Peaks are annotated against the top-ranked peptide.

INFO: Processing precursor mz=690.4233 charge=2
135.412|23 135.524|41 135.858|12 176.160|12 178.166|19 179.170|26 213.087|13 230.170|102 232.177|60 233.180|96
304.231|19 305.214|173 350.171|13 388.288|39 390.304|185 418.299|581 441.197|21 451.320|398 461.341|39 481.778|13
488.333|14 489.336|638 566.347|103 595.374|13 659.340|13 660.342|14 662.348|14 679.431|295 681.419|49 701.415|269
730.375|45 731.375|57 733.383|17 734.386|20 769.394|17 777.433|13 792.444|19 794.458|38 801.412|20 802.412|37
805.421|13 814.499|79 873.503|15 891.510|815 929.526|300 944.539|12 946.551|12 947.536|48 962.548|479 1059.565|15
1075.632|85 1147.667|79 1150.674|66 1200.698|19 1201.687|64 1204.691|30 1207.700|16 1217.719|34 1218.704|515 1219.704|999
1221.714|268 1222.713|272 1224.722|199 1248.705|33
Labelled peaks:
y1 +K[TMTpro] 451.320
y2 +D 566.347
y3 +L 679.431
y4 +D 794.458
y5 +P 891.510
y6 +A 962.548
y6++ 481.778
b1 +[TMTpro]-L 418.299
b2 +A 489.336
b4 +PD 701.415
b5 +L 814.499
b6 +D 929.526
y4-NH3 777.433
y5-H2O 873.503
y6-H2O 944.539
a1 390.304
a2 461.341
prec-H2O++ 681.419
internal-PD 213.087
internal-PDLD 441.197
cleaved tag 305.214
Best match: [TMTpro]-LAPDLDK[TMTpro] - firm
Modifications: a TMTpro tag on the N-terminus and a TMTpro tag on K7; Formula: C50[13C]14H108N10[15N]4O18; Theoretical neutral mass: 1378.8317 Da; Bonds covered: 6 of 6; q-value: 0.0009; Precursor neutral mass: 1378.832 Da; Peptide ends: one end was not made by the enzyme; Residues the ladder does not order: none

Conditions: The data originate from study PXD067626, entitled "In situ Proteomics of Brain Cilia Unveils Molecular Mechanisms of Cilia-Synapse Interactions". The sample was sourced from Mus musculus. Sample details: extract: streptavidin-enriched biotinylated proteins; fraction: fraction 5. The peptides result from digestion with trypsin. The data were collected using HCD fragmentation.